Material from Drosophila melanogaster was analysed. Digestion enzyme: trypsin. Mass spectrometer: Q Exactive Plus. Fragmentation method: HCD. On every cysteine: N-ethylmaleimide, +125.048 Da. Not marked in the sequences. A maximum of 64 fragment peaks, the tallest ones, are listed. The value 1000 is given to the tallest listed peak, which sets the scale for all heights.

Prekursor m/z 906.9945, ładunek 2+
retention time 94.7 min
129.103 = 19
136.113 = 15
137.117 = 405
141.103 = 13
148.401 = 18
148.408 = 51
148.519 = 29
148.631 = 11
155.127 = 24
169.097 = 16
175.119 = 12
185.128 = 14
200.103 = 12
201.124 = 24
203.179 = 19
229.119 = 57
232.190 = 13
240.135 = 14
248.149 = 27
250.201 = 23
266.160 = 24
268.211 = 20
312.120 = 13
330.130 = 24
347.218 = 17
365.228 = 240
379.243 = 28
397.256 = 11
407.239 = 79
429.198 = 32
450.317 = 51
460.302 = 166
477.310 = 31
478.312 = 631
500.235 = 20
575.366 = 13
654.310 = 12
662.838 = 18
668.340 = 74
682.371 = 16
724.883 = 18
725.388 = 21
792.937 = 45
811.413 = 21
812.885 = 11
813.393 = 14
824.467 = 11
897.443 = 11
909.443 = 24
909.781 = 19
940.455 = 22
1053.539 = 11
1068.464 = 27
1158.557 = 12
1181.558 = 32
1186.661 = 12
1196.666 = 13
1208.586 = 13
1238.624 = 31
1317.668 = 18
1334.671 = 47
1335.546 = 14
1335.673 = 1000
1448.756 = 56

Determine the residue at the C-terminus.
Lysine (K)

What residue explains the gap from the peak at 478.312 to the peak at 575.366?
The residue matching the gap of 97.054 is proline (P), residue mass 97.053.

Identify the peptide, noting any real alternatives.
VEK(+8.01)IPGGAIEESCVLK(+8.01)
Probability: 99%

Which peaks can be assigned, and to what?
137.117 is y(1)-H2O | 155.127 is y(1) | 185.128 is internal-AI | 201.124 is a(2) | 229.119 is b(2) | 248.149 is internal-EK(+8.01)-H2O | 250.201 is y(2)-H2O | 266.160 is internal-EK(+8.01) | 268.211 is y(2) | 347.218 is b(3)-H2O | 365.228 is b(3) | 379.243 is internal-EK(+8.01)I | 450.317 is a(4) | 460.302 is b(4)-H2O | 478.312 is b(4) | 575.366 is b(5) | 668.340 is y(12)^2 | 682.371 is y(5) | 724.883 is y(13)^2 | 725.388 is y(13)^2 13C | 792.937 is y(14)^2 | 811.413 is y(6) | 940.455 is y(7) | 1053.539 is y(8) | 1238.624 is y(11) | 1317.668 is y(12)-H2O | 1335.673 is y(12) | 1448.756 is y(13)

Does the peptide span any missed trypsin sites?
Missed sites: 0.

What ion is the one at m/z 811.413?
m/z 811.413: y(6), the last 6 residues (ESCVLK), charge 1+.

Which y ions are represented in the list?
y1, y2, y5, y6, y7, y8, y11, y12, y13 and y14.

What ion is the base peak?
m/z: 1335.673 | Ion: y(12) | Description: the last 12 residues (PGGAIEESCVLK), charge 1+